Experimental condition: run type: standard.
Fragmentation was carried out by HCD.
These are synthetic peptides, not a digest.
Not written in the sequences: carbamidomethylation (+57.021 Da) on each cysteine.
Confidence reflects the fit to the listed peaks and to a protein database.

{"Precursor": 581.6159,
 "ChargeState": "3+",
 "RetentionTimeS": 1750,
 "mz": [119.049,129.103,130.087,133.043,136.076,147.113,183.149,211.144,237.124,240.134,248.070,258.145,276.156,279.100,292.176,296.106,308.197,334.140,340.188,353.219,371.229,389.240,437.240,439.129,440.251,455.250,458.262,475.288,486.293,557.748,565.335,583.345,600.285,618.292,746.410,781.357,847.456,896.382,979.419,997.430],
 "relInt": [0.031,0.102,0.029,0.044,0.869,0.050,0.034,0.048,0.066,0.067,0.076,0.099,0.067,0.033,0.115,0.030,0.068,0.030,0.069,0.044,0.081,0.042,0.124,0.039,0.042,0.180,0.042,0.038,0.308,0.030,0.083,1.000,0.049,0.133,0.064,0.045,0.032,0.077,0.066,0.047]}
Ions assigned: [(147.113, "y1"), (276.156, "y2"), (389.240, "y3"), (486.293, "y4"), (583.345, "y5"), (292.176, "y5^2+"), (746.410, "y6"), (847.456, "y7"), (258.145, "b2"), (371.229, "b3"), (458.262, "b4"), (618.292, "b5"), (781.357, "b6"), (896.382, "b7"), (997.430, "b8"), (129.103, "y1-H2O"), (130.087, "y1-NH3"), (565.335, "y5-H2O"), (240.134, "b2-H2O"), (353.219, "b3-H2O"), (440.251, "b4-H2O"), (600.285, "b5-H2O"), (979.419, "b8-H2O"), (183.149, "int PL-CO"), (211.144, "int PL"), (248.070, "int SC"), (279.100, "int YD"), (308.197, "int PPL"), (340.188, "int PLE"), (437.240, "int PPLE"), (439.129, "int CYD"), (133.043, "imm(C(cam))"), (136.076, "imm(Y)")]
Leading candidate: KELSCYDTYPPLEK - very strong, 99%
Modified residues: only the fixed ones
Formula: C78H119N17O26S
Explained intensity: 91%
Cleavages seen: 12 of 13
Residues whose order the peaks leave open: K1-E2